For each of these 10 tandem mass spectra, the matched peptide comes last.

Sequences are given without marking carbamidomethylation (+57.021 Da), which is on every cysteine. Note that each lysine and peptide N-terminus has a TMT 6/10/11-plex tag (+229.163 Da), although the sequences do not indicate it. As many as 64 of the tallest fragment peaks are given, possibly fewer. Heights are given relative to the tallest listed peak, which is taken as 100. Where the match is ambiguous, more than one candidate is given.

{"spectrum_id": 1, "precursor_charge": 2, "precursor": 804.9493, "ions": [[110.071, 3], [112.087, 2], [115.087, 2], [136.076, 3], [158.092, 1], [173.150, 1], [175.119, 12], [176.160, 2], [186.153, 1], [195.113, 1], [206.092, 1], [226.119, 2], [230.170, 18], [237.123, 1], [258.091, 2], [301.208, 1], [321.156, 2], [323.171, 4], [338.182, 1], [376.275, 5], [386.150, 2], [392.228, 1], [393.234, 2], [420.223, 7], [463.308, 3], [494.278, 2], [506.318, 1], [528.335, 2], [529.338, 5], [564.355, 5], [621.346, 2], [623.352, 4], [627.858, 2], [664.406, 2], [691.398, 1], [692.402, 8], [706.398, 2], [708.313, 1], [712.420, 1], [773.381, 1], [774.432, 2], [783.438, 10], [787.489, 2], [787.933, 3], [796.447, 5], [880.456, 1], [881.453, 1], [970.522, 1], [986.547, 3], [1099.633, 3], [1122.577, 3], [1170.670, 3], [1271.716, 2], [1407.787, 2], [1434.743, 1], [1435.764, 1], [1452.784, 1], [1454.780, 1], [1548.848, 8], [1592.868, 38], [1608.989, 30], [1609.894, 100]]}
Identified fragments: 175.119 = y1 | 338.182 = y2 | 623.352 = y5 | 880.456 = y7 | 1122.577 = y9 | 986.547 = b6 | 1099.633 = b7 | 1170.670 = b8 | 1271.716 = b9 | 158.092 = y1-NH3 | 321.156 = y2-NH3 | 712.420 = b4-NH3 | 112.087 = imm R-NH3 | 136.076 = imm Y | 230.170 = cleaved tag
Shortlist:
- TRLEQEIATYR, 0.90
Modified residues: only the fixed ones
Observed mass: 1607.884 Da
Residues the ladder does not order: T1-R2, L3-E4, Q5-E6

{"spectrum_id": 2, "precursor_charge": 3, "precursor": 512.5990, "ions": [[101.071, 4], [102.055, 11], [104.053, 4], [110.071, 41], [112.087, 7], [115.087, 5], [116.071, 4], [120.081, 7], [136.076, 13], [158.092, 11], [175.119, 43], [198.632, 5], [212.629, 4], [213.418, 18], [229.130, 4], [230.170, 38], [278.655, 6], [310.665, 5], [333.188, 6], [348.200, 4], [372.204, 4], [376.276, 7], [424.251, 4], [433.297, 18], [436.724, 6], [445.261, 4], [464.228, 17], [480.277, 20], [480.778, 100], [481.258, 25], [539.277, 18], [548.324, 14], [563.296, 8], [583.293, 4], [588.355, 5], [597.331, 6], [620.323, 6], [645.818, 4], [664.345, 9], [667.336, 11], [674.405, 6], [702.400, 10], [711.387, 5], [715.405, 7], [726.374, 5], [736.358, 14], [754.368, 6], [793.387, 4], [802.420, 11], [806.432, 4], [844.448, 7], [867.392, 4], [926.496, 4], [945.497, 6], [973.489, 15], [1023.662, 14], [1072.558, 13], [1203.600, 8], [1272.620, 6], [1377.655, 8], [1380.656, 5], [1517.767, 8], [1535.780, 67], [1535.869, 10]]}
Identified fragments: 175.119 = y1 | 333.188 = y3 | 464.228 = y4 | 563.296 = y5 | 664.345 = y6 | 793.387 = y7 | 372.204 = b4^2+ | 436.724 = b5^2+ | 973.489 = b6 | 1072.558 = b7 | 1203.600 = b8 | 645.818 = b9^2+ | 158.092 = y1-NH3 | 229.130 = y2-NH3 | 597.331 = b3-NH3 | 726.374 = b4-NH3 | 1272.620 = b9-H2O | 945.497 = a6 | 1535.780 = precursor | 102.055 = imm E | 104.053 = imm M | 112.087 = imm R-NH3 | 230.170 = cleaved tag
Shortlist:
- RNNEETVMSAR, 0.99
Modified residues: only the fixed ones
Observed mass: 1534.775 Da
Residues the ladder does not order: R1-E4

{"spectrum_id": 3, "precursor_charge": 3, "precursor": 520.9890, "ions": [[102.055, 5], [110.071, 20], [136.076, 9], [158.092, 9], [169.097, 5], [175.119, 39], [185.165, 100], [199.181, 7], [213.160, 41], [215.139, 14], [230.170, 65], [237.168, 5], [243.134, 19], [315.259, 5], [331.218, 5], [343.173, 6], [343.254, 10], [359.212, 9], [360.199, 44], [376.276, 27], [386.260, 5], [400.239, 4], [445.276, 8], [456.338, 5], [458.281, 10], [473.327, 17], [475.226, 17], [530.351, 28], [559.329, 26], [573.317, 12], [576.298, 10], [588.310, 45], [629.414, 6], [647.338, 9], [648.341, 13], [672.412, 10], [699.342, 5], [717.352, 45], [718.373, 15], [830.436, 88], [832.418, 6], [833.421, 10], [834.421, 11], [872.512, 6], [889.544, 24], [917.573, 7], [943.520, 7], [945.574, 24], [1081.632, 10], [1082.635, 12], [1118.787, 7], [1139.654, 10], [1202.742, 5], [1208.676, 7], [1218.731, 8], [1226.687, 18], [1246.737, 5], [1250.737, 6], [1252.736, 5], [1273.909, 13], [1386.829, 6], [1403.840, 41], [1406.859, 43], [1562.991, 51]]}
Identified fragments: 175.119 = y1 | 889.544 = y5 | 445.276 = y5^2+ | 1202.742 = y8 | 359.212 = b1 | 458.281 = b2 | 559.329 = b3 | 672.412 = b4 | 1386.829 = b8 | 158.092 = y1-NH3 | 872.512 = y5-NH3 | 331.218 = a1 | 102.055 = imm E | 136.076 = imm Y | 230.170 = cleaved tag
Shortlist:
- EVTIPPKYR, 0.90
Modified residues: only the fixed ones
Observed mass: 1559.945 Da
Residues the ladder does not order: P5-Y8

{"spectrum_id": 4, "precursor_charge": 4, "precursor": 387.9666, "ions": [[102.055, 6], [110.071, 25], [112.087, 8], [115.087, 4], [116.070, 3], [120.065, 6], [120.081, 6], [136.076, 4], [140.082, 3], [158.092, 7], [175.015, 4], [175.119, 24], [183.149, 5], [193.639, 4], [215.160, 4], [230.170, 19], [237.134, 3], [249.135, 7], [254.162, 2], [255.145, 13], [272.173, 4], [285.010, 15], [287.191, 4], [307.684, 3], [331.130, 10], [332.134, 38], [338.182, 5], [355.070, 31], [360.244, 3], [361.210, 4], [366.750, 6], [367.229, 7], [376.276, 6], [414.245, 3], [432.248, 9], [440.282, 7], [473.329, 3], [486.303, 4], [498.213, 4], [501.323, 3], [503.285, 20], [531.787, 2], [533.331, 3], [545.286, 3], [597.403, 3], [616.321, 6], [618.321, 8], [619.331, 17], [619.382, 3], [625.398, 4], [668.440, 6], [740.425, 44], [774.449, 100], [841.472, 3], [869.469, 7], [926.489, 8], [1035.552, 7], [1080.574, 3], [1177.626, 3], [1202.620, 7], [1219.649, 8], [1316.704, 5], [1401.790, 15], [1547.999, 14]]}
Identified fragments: 120.065 = y1 | 486.303 = y4 | 193.639 = b1^2+ | 625.398 = b4 | 740.425 = b5 | 869.469 = b6 | 926.489 = b7 | 1219.649 = b9 | 1316.704 = b10 | 102.055 = y1-H2O | 440.282 = b2-NH3 | 1202.620 = b9-NH3 | 597.403 = a4 | 841.472 = a6 | 110.071 = imm H | 112.087 = imm R-NH3 | 230.170 = cleaved tag
Shortlist:
- RAPADEGHRPLT, 0.99
Modified residues: only the fixed ones
Observed mass: 1547.837 Da
Residues the ladder does not order: A2-A4

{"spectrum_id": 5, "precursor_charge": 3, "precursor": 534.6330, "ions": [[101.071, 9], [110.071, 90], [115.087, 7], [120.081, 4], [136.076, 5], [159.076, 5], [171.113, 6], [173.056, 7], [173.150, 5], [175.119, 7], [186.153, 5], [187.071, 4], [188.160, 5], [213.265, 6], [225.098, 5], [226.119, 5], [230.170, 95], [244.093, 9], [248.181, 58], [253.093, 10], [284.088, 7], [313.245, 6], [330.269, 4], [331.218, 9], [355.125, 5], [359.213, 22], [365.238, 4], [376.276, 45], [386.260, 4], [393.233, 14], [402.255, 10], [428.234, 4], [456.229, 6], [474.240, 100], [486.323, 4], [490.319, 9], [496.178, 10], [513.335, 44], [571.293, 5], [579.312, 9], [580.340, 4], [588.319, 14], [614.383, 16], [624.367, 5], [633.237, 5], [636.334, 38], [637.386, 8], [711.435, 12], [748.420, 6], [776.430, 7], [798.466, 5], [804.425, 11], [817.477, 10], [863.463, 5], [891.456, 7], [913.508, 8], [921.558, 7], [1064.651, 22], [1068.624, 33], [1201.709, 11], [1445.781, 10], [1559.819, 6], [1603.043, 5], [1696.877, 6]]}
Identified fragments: 376.276 = y1 | 513.335 = y2 | 614.383 = y3 | 711.435 = y4 | 798.466 = y5 | 393.233 = b1 | 579.312 = b2 | 636.334 = b3 | 804.425 = b5 | 891.456 = b6 | 365.238 = a1 | 776.430 = a5 | 863.463 = a6 | 226.119 = internal-GPA | 110.071 = imm H | 136.076 = imm Y | 230.170 = cleaved tag
Shortlist:
- YWGPASPTHK, 0.99
Modified residues: only the fixed ones
Observed mass: 1600.877 Da
Residues the ladder does not order: P4-A5

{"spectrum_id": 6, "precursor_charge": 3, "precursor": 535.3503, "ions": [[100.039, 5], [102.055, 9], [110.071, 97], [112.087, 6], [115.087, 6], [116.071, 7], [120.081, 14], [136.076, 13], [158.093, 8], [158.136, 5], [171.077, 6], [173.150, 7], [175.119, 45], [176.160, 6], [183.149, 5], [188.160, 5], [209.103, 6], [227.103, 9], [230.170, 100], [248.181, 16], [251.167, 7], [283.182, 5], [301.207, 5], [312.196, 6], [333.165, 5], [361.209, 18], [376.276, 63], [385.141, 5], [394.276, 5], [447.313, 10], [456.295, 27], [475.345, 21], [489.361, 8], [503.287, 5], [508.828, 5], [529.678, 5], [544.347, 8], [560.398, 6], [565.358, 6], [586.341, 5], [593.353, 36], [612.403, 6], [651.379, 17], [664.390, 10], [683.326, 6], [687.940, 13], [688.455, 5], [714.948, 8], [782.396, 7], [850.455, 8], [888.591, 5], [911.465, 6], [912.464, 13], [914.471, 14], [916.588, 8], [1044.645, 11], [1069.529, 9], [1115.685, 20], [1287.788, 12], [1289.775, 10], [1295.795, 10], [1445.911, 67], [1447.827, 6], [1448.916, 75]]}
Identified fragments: 376.276 = y1 | 489.361 = y2 | 560.398 = y3 | 688.455 = y4 | 394.276 = b3^2+ | 916.588 = b4 | 1044.645 = b5 | 1115.685 = b6 | 888.591 = a4 | 529.678 = precursor-NH3^3+ | 102.055 = imm E | 230.170 = cleaved tag
Shortlist:
- SLKEQAIK, 0.90
Modified residues: only the fixed ones
Observed mass: 1603.029 Da
Residues the ladder does not order: S1-K3

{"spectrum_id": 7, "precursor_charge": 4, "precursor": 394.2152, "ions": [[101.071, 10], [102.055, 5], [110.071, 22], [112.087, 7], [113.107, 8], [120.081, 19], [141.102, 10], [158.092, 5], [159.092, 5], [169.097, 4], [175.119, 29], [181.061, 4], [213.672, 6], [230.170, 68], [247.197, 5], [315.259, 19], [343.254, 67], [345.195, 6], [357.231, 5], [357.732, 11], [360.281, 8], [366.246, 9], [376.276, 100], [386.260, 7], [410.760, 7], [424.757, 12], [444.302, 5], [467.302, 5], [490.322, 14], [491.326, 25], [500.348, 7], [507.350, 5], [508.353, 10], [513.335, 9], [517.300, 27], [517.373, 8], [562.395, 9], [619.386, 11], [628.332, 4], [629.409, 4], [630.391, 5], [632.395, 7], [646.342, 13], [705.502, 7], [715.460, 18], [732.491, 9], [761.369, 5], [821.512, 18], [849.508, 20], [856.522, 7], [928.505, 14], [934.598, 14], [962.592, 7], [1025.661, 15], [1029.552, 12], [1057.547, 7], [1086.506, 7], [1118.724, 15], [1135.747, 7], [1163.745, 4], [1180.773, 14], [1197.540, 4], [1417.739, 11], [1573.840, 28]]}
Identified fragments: 175.119 = y1 | 517.300 = y3 | 646.342 = y4 | 761.369 = y5 | 343.254 = b1 | 928.505 = b6 | 1057.547 = b7 | 158.092 = y1-NH3 | 628.332 = y4-H2O | 1086.506 = y8-NH3 | 315.259 = a1 | 1029.552 = a7 | 1573.840 = precursor | 101.071 = imm Q | 102.055 = imm E | 112.087 = imm R-NH3 | 159.092 = imm W | 230.170 = cleaved tag
Shortlist:
- LQGERDEWRR, 0.99
Modified residues: only the fixed ones
Observed mass: 1572.832 Da
Residues the ladder does not order: Q2-R5, W8-R9

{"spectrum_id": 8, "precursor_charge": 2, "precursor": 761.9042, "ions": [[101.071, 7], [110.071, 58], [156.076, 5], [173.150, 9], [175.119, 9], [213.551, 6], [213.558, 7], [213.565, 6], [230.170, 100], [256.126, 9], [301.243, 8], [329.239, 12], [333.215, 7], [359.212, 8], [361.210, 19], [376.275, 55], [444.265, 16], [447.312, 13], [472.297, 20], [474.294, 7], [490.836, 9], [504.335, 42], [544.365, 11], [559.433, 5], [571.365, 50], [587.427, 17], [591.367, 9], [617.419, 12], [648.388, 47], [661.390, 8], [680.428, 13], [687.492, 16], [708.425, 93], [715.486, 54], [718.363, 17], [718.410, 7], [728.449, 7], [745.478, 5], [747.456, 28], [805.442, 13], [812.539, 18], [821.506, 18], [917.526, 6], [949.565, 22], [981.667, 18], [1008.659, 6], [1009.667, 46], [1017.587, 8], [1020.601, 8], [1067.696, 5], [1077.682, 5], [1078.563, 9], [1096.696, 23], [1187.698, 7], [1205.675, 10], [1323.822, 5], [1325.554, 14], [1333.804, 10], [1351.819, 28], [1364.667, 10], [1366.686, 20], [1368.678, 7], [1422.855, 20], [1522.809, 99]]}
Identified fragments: 376.275 = y1 | 661.390 = y4 | 718.410 = y5 | 805.442 = y6 | 361.210 = b1 | 474.294 = b2 | 718.363 = b4 | 333.215 = a1 | 230.170 = cleaved tag
Shortlist:
- MIEDSGPGMK, 0.90
Modified residues: only the fixed ones
Observed mass: 1521.794 Da
Residues the ladder does not order: E3-D4, P7-M9

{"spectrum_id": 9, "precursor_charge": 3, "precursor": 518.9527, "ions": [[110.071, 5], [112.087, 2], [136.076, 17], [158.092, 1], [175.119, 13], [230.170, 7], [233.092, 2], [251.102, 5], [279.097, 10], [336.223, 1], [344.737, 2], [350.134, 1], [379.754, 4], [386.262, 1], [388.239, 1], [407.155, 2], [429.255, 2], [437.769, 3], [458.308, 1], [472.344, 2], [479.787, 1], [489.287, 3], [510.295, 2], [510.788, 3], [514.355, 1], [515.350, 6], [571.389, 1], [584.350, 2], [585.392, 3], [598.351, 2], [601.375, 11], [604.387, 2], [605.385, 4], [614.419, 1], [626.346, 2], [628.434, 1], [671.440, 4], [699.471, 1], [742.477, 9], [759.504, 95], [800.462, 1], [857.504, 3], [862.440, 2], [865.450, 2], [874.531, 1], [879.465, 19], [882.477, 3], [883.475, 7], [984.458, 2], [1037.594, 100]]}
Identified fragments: 175.119 = y1 | 458.308 = y4 | 571.389 = y5 | 800.462 = y7 | 388.239 = b2 | 489.287 = b3 | 626.346 = b4 | 984.458 = b7 | 158.092 = y1-NH3 | 598.351 = a4 | 110.071 = imm H | 112.087 = imm R-NH3 | 230.170 = cleaved tag
Shortlist:
- SATHENDIALVR, 0.90
Modified residues: only the fixed ones
Observed mass: 1553.836 Da
Residues the ladder does not order: S1-A2, N6-D7, A9-V11

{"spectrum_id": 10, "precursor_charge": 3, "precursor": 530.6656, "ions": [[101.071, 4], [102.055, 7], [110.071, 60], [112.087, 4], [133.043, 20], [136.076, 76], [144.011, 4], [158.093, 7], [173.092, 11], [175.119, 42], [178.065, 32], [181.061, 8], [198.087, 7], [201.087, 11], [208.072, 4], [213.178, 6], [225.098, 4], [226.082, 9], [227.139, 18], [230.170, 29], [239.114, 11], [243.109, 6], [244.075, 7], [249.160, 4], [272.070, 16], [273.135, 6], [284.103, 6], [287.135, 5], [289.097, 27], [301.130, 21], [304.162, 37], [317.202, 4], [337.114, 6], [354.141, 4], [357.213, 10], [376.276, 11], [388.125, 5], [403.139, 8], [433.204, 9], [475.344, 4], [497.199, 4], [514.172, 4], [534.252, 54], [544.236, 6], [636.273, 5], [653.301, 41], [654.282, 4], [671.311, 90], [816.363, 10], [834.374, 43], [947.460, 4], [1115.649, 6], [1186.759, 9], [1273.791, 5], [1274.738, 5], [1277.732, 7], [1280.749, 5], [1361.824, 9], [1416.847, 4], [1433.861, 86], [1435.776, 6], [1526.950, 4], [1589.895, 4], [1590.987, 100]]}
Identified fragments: 376.276 = y1 | 475.344 = y2 | 1186.759 = y6 | 1273.791 = y7 | 317.202 = b1 | 1115.649 = b6 | 101.071 = imm Q | 102.055 = imm E | 230.170 = cleaved tag
Shortlist:
- SSPQKEVK, 0.90
Modified residues: only the fixed ones
Observed mass: 1588.975 Da
Residues the ladder does not order: P3-E6

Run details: Organism of origin: Homo sapiens. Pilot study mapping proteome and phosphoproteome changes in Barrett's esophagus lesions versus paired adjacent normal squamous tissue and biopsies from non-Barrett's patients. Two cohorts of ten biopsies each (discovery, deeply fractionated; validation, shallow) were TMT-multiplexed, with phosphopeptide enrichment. Proteins were proteolysed with trypsin. The data come from Q Exactive HF-X. Where isotope peaks gave a fragment's charge, it was converted to its singly charged m/z.